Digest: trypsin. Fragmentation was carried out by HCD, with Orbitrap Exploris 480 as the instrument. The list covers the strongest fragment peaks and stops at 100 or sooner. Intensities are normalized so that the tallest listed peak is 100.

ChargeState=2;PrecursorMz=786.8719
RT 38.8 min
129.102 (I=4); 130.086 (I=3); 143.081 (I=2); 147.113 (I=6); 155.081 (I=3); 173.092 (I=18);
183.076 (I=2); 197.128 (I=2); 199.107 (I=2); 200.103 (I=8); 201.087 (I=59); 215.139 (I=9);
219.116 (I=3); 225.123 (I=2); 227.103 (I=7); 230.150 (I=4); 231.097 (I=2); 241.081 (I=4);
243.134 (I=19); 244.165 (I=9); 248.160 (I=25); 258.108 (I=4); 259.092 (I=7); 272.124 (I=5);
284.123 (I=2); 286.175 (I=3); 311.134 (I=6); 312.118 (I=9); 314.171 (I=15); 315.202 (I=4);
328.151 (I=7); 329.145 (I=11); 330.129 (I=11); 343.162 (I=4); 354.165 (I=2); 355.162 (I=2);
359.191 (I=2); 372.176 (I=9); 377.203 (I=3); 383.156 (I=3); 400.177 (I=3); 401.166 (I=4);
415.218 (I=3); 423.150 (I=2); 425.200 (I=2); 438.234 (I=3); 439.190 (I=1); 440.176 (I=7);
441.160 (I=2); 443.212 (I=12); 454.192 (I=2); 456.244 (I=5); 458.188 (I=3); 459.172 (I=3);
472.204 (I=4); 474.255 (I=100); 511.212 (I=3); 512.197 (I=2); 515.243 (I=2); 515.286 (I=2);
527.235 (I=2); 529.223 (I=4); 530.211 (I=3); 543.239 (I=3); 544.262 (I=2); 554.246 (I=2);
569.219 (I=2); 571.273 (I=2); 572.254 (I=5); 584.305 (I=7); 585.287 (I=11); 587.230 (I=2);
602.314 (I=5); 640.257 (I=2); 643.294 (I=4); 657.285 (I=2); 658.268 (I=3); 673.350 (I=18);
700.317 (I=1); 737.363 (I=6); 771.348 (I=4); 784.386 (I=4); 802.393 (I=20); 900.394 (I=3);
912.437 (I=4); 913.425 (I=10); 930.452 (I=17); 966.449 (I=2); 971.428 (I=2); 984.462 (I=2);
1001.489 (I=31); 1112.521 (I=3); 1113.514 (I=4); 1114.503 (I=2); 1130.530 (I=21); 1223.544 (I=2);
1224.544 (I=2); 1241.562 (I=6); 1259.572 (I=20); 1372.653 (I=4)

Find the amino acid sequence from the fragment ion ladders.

Charge 2+ and m/z 786.8719 put the neutral mass of the precursor at 1571.729 Da.

y series, C-terminal end first, starting from the mass of water plus a proton (19.018):
y1 147.113: +128.095 = K
y2 248.160: +101.047 = T
y3 377.203: +129.043 = E
y4 474.255: +97.052 = P
y5 602.314: +128.059 = Q
y6 673.350: +71.036 = A
y7 802.393: +129.043 = E
y8 930.452: +128.059 = Q
y9 1001.489: +71.037 = A
y10 1130.530: +129.041 = E
y11 1259.572: +129.042 = E
y12 1372.653: +113.081 = L/I
The gap from the last y ion to the whole peptide (MH+) is 200.08, which corresponds to possibly A + E

The b-ion series, read from the N-terminus, with a start of 1.007 (one proton):
b2 201.087: +200.080 = possibly A + E
b3 314.171: +113.084 = L/I
b4 443.212: +129.041 = E
b5 572.254: +129.042 = E
b6 643.294: +71.040 = A
b7 771.348: +128.054 = Q
b8 900.394: +129.046 = E
b9 971.428: +71.034 = A

What the steps support is {200.080}LEEAQEAQPETK; they leave the rest open. Read L as L or I.

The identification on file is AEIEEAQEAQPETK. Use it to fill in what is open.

200.080 Da is AE, whose residues add up to 200.080.
The peptide's calculated mass is 1571.731 Da.

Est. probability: 99%
Fragment assignments:
474.255 y4
201.087 b2
1001.489 y9
248.160 y2
1130.530 y10
1259.572 y11
802.393 y7
243.134 internal EI
673.350 y6
173.092 a2
930.452 y8
314.171 b3
443.212 b4
585.287 y5-17
330.129 internal EEA
329.145 internal EAQ
913.425 y8-17
372.176 internal EIE
312.118 internal EEA-18
215.139 internal EI-28
200.103 internal AQ
259.092 internal EE
227.103 internal PE
328.151 internal PET
584.305 y5-18
147.113 y1
1241.562 y11-18
311.134 internal EAQ-18
456.244 y4-18
572.254 b5
602.314 y5
129.102 y1-18
241.081 internal EE-18
771.348 b7
1372.653 y12
643.294 b6
912.437 y8-18
784.386 y7-18
1113.514 y10-17
230.150 y2-18
258.108 internal QE
900.394 b8
458.188 internal EEAQ
1112.521 y10-18
377.203 y3
286.175 a3
130.086 y1-17
415.218 a4
183.076 b2-18
984.462 y9-17
199.107 internal PE-28
355.162 internal QPE
971.428 b9
359.191 y3-18
425.200 b4-18
225.123 internal EI-18
554.246 b5-18
354.165 internal EIE-18
231.097 internal ET
544.262 a5